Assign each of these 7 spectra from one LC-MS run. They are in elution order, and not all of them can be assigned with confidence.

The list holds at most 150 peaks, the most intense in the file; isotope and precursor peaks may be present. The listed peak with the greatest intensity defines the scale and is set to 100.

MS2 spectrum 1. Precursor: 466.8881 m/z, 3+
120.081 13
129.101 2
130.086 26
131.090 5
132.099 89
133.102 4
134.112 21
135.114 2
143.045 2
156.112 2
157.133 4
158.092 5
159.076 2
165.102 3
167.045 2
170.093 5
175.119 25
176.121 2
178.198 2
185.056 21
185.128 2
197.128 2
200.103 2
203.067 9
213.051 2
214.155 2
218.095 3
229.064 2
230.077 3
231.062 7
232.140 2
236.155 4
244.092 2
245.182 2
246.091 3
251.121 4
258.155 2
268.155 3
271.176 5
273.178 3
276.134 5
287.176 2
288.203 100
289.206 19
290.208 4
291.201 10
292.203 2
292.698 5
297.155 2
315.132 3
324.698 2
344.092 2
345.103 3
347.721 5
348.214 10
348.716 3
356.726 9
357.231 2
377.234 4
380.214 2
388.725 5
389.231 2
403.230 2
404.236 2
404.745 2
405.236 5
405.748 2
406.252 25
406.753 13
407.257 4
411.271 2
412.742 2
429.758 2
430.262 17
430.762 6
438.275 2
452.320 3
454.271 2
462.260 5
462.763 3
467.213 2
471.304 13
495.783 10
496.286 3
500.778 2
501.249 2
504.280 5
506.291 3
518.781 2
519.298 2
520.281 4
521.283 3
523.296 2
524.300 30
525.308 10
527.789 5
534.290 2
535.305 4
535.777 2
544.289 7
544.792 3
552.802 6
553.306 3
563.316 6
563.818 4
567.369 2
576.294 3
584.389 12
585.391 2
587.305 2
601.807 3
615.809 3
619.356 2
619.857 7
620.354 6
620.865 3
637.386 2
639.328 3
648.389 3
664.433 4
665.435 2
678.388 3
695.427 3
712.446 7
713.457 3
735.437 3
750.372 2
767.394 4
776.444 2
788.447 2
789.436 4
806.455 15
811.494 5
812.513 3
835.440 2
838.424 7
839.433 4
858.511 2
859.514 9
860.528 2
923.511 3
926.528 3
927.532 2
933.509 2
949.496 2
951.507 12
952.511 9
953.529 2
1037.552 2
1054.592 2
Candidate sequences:
1. DDNMFQIGK(+28.03)M(+15.99)R (40%)
Fragment ions: 175.119 [y1]; 430.262 [y7-64^2]; 120.081 [imm. F]; 471.304 [y4-64]; 584.389 [y5-64]; 495.783 [y8-64^2]; 356.726 [y6-64^2]; 859.514 [y7-64]; 203.067 [a2]; 712.446 [y6-64]; 231.062 [b2]; 430.762 [y7-64^2+i]; 462.260 [y7^2]; 292.698 [y5-64^2]; 527.789 [y8^2]; 158.092 [y1-17]; 388.725 [y6^2]; 236.155 [y4-64^2]; 535.305 [y4]; 496.286 [y8-64^2+i]; 345.103 [b3]; 648.389 [y5]; 268.155 [y4^2]; 462.763 [y7^2+i]; 576.294 [y9-17^2]; 923.511 [y7]; 324.698 [y5^2]; 176.121 [y1+i]; 258.155 [y2-64]; 585.391 [y5-64+i]; 357.231 [y6-64^2+i]; 380.214 [y6-17^2]; 776.444 [y6]; 213.051 [b2-18]

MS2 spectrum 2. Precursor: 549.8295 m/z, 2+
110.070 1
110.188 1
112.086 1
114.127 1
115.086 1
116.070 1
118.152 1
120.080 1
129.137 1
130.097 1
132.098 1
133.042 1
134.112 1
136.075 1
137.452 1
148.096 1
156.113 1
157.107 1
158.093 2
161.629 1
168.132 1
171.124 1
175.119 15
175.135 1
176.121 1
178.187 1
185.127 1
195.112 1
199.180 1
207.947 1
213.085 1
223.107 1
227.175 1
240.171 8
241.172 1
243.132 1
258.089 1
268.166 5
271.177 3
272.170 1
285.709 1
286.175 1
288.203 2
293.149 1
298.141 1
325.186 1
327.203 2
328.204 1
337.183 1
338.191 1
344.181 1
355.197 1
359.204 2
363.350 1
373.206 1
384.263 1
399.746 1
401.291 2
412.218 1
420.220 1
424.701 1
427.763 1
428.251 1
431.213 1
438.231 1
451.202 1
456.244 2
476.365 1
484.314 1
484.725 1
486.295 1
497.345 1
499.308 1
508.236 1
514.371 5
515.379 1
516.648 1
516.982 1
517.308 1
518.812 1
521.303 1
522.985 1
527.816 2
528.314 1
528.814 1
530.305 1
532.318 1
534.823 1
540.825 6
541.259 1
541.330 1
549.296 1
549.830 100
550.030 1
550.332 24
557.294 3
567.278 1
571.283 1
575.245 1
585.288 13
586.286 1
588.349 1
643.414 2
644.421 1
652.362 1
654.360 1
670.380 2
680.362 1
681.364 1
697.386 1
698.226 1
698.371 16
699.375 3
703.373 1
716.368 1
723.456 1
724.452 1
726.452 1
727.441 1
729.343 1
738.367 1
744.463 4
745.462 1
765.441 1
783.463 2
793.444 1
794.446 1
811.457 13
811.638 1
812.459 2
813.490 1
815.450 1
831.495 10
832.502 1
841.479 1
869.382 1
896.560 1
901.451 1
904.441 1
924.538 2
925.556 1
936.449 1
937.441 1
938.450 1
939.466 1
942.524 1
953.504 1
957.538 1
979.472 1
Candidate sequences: none found

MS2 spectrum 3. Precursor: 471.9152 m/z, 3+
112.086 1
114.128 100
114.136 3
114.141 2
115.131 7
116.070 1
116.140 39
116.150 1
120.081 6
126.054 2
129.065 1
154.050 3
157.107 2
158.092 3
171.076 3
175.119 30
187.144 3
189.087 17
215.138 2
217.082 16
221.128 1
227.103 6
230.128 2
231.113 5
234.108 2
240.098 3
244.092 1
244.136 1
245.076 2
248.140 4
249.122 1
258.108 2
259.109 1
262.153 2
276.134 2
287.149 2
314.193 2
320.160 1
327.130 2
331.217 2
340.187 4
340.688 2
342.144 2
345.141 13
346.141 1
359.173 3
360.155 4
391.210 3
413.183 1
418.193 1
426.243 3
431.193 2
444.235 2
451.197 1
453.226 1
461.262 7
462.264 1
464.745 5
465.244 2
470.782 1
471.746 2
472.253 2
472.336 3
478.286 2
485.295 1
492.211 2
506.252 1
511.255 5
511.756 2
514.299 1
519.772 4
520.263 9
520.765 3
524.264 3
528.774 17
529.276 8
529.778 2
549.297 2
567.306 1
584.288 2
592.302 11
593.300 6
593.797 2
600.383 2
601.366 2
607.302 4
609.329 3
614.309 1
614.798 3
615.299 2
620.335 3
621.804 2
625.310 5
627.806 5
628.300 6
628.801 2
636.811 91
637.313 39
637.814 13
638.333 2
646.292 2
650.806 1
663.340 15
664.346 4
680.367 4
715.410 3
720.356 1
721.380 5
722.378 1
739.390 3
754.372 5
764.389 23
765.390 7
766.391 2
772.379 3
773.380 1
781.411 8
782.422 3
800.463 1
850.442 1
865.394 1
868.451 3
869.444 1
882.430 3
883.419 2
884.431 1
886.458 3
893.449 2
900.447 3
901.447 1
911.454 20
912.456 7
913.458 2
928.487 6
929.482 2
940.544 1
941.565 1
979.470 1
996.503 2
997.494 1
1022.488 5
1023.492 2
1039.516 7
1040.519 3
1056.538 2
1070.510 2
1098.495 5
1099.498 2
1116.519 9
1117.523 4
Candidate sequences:
1. (+28.03)-ISEQFTAMFRR (90%)
Bond coverage: 9 of 10
Fragment ions: 114.128 [a1]; 636.811 [y10^2]; 637.313 [y10^2+i]; 175.119 [y1]; 764.389 [y6-17]; 911.454 [y7-17]; 528.774 [y8^2]; 189.087 [internal SE-28]; 217.082 [internal SE]; 663.340 [y5-17]; 637.814 [y10^2+2i]; 345.141 [internal SEQ]; 592.302 [y4-17]; 520.263 [y8-17^2]; 781.411 [y6]; 529.276 [y8^2+i]; 765.390 [y6-17+i]; 461.262 [y3-17]; 912.456 [y7-17+i]; 1039.516 [y8-17]; 115.131 [a1+i]; 593.300 [y4-17+i]; 628.300 [y10-17^2]; 928.487 [y7]; 120.081 [imm. F]; 464.745 [y7^2]; 231.113 [internal FT-18]; 627.806 [y10-18^2]; 340.187 [b3-18]; 680.367 [y5]; 519.772 [y8-18^2]; 664.346 [y5-17+i]; 248.140 [internal QF-28]; 240.098 [internal EQ-18]; 391.210 [y6^2]; 1040.519 [y8-17+i]; 782.422 [y6+i]; 158.092 [y1-17]; 609.329 [y4]; 520.765 [y8-17^2+i]; 478.286 [y3]; 929.482 [y7+i]; 584.288 [y9-18^2]; 258.108 [internal EQ]; 1056.538 [y8]; 492.211 [internal SEQF]; 276.134 [internal QF]; 331.217 [y2]; 327.130 [internal SEQ-18]; 314.193 [y2-17]; 628.801 [y10-17^2+i]; 766.391 [y6-17+2i]; 913.458 [y7-17+2i]; 157.107 [y1-18]; 465.244 [y7^2+i]; 529.778 [y8^2+2i]; 112.086 [imm. R-17]; 346.141 [internal SEQ+i]; 451.197 [internal FTAM]; 506.252 [internal AMFR]; 221.128 [internal FT-28]; 320.160 [internal FTA]; 462.264 [y3-17+i]; 249.122 [internal FT]

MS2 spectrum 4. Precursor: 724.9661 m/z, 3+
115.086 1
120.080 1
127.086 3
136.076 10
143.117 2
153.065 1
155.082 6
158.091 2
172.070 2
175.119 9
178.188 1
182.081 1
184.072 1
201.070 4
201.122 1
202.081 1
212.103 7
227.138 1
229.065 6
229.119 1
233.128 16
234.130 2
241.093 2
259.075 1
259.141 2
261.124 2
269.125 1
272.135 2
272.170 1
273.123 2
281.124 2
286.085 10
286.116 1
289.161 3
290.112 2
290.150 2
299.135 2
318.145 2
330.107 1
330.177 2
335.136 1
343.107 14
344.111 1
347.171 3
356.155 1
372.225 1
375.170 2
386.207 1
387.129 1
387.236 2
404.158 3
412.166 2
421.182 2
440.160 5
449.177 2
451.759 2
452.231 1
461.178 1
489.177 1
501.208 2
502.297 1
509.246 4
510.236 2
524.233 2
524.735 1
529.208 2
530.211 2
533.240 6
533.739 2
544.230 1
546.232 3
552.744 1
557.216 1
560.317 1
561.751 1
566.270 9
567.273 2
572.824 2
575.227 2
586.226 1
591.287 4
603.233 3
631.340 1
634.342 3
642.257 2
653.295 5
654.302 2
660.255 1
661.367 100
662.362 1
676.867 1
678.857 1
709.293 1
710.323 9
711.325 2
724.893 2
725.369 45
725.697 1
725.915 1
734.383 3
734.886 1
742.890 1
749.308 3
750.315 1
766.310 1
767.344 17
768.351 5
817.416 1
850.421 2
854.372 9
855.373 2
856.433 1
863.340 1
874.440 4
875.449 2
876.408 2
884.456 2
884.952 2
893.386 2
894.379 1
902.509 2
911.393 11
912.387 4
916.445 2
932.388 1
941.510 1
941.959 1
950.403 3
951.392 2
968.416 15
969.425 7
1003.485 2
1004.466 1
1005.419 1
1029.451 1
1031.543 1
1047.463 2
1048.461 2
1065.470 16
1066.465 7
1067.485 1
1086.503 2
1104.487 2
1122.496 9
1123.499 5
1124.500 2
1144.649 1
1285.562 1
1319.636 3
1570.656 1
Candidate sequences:
1. N(-17.03)MGGPYGGGNYGPGGSGGSGGYGGR (70%)
Fragment ions: 767.344 [y9]; 1065.470 [y13]; 233.128 [internal PY-28]; 968.416 [y12]; 343.107 [b4]; 911.393 [y11]; 286.085 [b3]; 136.076 [imm. Y]; 1122.496 [y14]; 854.372 [y10]; 175.119 [y1]; 710.323 [y8]; 566.270 [y6]; 212.103 [internal GGP]; 969.425 [y12+i]; 1066.465 [y13+i]; 533.240 [y13^2]; 229.065 [b2]; 155.082 [internal GP]; 768.351 [y9+i]; 440.160 [b5]; 1123.499 [y14+i]; 653.295 [y7]; 509.246 [y5]; 201.070 [a2]; 603.233 [b6]; 546.232 [internal PYGGGN]; 289.161 [y3]; 950.403 [y12-18]; 127.086 [internal GP-28]; 524.233 [y13-18^2]; 1104.487 [y14-18]; 567.273 [y6+i]; 575.227 [a6]; 318.145 [y7-18^2]; 855.373 [y10+i]; 375.170 [y9-18^2]; 533.739 [y13^2+i]; 234.130 [internal PY-28+i]; 158.091 [y1-17]; 272.135 [y3-17]; 172.070 [internal GN]; 412.166 [a5]; 1047.463 [y13-18]; 261.124 [internal PY]; 711.325 [y8+i]; 299.135 [internal PGGS]; 654.302 [y7+i]; 951.392 [y12-17]; 1048.461 [y13-18+i]; 1124.500 [y14+2i]; 893.386 [y11-18]; 269.125 [internal GPGG]; 660.255 [b7]; 561.751 [y14^2]; 335.136 [internal GNY]; 452.231 [y4]; 524.735 [y13-18^2+i]; 202.081 [internal GGS]; 552.744 [y14-18^2]; 1285.562 [y15]; 344.111 [b4+i]; 184.072 [internal GGS-18]; 286.116 [internal GGGN]; 356.155 [internal PGGSG]; 1570.656 [y19]

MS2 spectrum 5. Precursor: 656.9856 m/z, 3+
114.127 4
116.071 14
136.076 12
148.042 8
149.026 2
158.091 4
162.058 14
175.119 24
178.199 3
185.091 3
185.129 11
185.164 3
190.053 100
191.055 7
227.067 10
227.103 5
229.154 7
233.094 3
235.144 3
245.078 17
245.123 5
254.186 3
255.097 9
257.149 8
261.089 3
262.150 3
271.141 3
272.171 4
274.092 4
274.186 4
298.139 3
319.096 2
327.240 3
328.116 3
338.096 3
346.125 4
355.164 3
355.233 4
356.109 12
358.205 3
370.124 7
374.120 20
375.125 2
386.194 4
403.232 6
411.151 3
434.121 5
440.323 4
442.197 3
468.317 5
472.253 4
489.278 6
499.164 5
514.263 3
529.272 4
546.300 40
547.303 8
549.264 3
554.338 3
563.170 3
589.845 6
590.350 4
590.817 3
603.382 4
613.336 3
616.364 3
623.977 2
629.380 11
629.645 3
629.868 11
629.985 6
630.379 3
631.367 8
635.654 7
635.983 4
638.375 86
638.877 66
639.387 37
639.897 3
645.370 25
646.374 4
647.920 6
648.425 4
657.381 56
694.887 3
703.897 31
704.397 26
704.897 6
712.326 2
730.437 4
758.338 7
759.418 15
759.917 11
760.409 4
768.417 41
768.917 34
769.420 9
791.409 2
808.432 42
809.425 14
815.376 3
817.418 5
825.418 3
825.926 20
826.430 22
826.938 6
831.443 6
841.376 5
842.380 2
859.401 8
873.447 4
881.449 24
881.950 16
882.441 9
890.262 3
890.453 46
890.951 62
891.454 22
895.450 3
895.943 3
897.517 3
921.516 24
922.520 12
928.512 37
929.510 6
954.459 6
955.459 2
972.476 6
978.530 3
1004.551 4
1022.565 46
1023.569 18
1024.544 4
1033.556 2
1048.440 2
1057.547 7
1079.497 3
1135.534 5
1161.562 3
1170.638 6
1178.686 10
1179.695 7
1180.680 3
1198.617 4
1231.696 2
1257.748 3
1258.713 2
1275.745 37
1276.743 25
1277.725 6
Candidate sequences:
1. M(+15.99)EDDGQPRTLYVGNLSR with an M+2 precursor (99%)
Bond coverage: 9 of 16
Fragment ions: 1022.565 [y9]; 808.432 [y7]; 546.300 [y5]; 645.370 [y6]; 921.516 [y8]; 175.119 [y1]; 1023.569 [y9+i]; 922.520 [y8+i]; 136.076 [imm. Y]; 547.303 [y5+i]; 589.845 [y10^2]; 489.278 [y4]; 245.123 [y2-17]; 158.091 [y1-17]; 1004.551 [y9-18]; 590.350 [y10^2+i]; 646.374 [y6+i]; 472.253 [y4-17]; 529.272 [y5-17]; 358.205 [y3-17]; 262.150 [y2]; 271.141 [internal VGN]; 328.116 [b3-64]; 791.409 [y7-17]

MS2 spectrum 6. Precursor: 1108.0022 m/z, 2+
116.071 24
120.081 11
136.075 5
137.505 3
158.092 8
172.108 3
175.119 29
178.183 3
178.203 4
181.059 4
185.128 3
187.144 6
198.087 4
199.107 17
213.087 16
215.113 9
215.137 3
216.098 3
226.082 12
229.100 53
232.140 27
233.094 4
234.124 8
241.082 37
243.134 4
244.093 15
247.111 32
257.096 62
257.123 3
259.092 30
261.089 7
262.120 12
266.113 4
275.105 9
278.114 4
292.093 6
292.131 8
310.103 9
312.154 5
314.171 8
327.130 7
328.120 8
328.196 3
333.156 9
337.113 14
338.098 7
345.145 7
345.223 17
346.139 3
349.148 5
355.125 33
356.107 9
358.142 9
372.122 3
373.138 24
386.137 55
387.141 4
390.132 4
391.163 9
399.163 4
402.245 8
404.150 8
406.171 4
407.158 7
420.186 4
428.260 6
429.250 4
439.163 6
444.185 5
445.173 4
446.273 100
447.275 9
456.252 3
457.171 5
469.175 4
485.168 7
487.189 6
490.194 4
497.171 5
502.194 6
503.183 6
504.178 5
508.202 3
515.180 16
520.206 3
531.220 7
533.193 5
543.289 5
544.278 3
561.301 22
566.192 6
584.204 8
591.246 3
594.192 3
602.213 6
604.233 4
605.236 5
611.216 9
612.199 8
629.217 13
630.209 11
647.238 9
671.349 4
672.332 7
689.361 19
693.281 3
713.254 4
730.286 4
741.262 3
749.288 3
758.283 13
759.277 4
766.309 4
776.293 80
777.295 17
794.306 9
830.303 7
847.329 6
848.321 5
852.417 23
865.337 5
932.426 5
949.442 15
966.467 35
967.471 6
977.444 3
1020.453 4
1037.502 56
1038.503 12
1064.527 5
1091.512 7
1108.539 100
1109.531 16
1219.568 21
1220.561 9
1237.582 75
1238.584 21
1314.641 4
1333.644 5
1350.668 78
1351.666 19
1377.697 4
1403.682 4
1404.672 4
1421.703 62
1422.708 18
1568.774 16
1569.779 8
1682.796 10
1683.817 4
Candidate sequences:
1. E(+14.02)MEENFALEAANYQDTIGR (80%)
Fragment ions: 446.273 [y4]; 776.293 [b6-18]; 1350.668 [y12]; 1237.582 [y11]; 1421.703 [y13]; 257.096 [b2-18]; 1037.502 [y9]; 386.137 [b3-18]; 241.082 [internal EE-18]; 966.467 [y8]; 355.125 [internal EEN-18]; 247.111 [a2]; 259.092 [internal EE]; 175.119 [y1]; 232.140 [y2]; 116.071 [a1]; 373.138 [internal EEN]; 852.417 [y7]; 561.301 [y5]; 1219.568 [y11-18]; 1238.584 [y11+i]; 689.361 [y6]; 1351.666 [y12+i]; 1422.708 [y13+i]; 345.223 [y3]; 777.295 [b6-18+i]; 515.180 [b4-18]; 1568.774 [y14]; 244.093 [internal EN]; 949.442 [y8-17]; 629.217 [b5-18]; 262.120 [internal NF]; 1038.503 [y9+i]; 226.082 [internal EN-18]; 120.081 [imm. F]; 630.209 [b5-17]; 1682.796 [y15]; 1220.561 [y11-18+i]; 333.156 [internal NFA]; 275.105 [b2]; 447.275 [y4+i]; 794.306 [b6]; 647.238 [b5]; 391.163 [internal ENF]; 215.113 [y2-17]; 1569.779 [y14+i]; 158.092 [y1-17]; 314.171 [internal ALE]; 404.150 [b3]; 292.131 [internal YQ]; 234.124 [internal NF-28]; 672.332 [y6-17]; 261.089 [internal ME]; 407.158 [internal YQD]; 1091.512 [y10-17]; 967.471 [y8+i]; 428.260 [y4-18]; 847.329 [b7-18]; 1333.644 [y12-17]; 349.148 [internal ANY]; 848.321 [b7-17]; 136.075 [imm. Y]; 504.178 [internal MEEN]; 533.193 [b4]; 865.337 [b7]; 543.289 [y5-18]; 390.132 [internal MEE]; 1404.672 [y13-17]; 387.141 [b3-18+i]; 243.134 [internal LE]; 1403.682 [y13-18]; 278.114 [internal NY]; 406.171 [internal NYQ]; 671.349 [y6-18]; 429.250 [y4-17]; 233.094 [internal ME-28]; 420.186 [internal AANY]; 766.309 [a6]; 185.128 [internal AL]; 544.278 [y5-17]; 257.123 [internal AAN]; 216.098 [internal EN-28]; 520.206 [internal EENF]; 508.202 [internal YQDT]; 328.196 [y3-17]; 372.122 [internal MEE-18]

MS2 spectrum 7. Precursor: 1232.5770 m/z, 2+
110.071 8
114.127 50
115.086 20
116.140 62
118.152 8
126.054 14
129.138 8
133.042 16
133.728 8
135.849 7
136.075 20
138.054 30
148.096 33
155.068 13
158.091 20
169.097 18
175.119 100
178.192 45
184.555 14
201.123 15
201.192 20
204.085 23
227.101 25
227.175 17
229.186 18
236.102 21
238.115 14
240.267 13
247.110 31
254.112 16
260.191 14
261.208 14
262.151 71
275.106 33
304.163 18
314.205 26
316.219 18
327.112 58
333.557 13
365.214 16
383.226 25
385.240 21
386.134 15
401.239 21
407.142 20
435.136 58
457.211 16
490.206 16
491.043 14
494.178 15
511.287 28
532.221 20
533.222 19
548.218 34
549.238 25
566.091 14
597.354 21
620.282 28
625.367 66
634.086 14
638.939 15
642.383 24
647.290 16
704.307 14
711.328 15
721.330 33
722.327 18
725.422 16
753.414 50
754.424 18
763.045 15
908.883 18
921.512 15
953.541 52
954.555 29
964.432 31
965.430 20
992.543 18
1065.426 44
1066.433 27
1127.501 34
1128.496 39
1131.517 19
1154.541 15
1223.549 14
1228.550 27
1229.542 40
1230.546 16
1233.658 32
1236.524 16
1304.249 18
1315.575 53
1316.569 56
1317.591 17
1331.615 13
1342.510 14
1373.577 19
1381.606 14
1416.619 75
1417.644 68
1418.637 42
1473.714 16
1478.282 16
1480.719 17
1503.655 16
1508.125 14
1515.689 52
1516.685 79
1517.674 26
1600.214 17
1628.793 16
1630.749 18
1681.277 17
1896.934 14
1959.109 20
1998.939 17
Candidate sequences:
1. (+32.06)-LVSSPC(+57.02)C(+57.02)IVTSTYGWTANMER (90%)
Bond coverage: 11 of 20
Fragment ions: 175.119 [y1]; 1516.685 [y13+i]; 1416.619 [y12]; 1316.569 [y11+i]; 1315.575 [y11]; 1515.689 [y13]; 1128.496 [y9+i]; 1127.501 [y9]; 721.330 [y6]; 964.432 [y8]; 620.282 [y5]; 1228.550 [y10]; 314.205 [internal IVT]; 401.239 [internal IVTS]; 136.075 [imm. Y]; 965.430 [y8+i]; 158.091 [y1-17]; 532.221 [y4-17]; 533.222 [internal C(+57.02)C(+57.02)IV]; 722.327 [y6+i]; 304.163 [y2]; 133.042 [imm. C(cam)]; 1628.793 [y14]; 704.307 [y6-17]; 118.152 [a1]

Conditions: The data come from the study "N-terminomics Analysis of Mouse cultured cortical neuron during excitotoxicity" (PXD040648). Derived from Mus musculus. RIPA lysates, acetone precipitation, reduction/alkylation, light/heavy formaldehyde dimethylation, 1:1 mixing, trypsin digestion, polyglycerol-aldehyde negative selection of N-terminal peptides (TAILS), SDB-RPS desalting, fractionation, LC-MS/MS on LTQ-Orbitrap. Protease: trypsin. Instrument: LTQ Orbitrap, HCD.